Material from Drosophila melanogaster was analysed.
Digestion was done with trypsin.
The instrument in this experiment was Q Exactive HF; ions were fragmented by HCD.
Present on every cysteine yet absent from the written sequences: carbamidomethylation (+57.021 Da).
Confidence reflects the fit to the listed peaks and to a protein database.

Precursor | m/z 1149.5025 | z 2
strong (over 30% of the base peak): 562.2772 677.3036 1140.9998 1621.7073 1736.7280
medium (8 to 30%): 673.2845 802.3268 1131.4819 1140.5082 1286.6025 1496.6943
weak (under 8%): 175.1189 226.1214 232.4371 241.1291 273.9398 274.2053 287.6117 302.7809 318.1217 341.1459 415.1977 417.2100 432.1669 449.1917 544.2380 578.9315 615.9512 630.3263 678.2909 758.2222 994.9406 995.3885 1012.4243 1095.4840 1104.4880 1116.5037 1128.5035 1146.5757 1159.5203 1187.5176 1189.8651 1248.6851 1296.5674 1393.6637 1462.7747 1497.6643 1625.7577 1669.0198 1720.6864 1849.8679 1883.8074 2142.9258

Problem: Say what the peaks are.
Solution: y1 175.12, y2-NH3 318.12, b3 415.20, y4-NH3 432.17, y4 449.19, b4 544.24, y5 562.28, b5 673.28, y6 677.30, b6 802.33, y9-NH3 995.39, y9 1012.42, precursor-H2O++ 1140.51, precursor-NH3++ 1141.00, a10 1159.52, b10 1187.52, b11 1286.60, y12 1296.57, y14 1496.69, b14 1621.71, b15 1736.73, y17 1883.81

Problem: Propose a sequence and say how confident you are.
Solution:
1. REEEEESLNAVGYDDIGGCR (prob. 99%)

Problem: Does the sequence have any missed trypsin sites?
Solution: The number of missed sites is 1: after R1.

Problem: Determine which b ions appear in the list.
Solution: b3, b4, b5, b6, b10, b11, b14 and b15.

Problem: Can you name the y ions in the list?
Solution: y1, y4, y5, y6, y9, y12, y14 and y17.

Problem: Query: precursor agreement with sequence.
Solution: Against the calculated m/z of 1149.5006, the error is +1.7 ppm.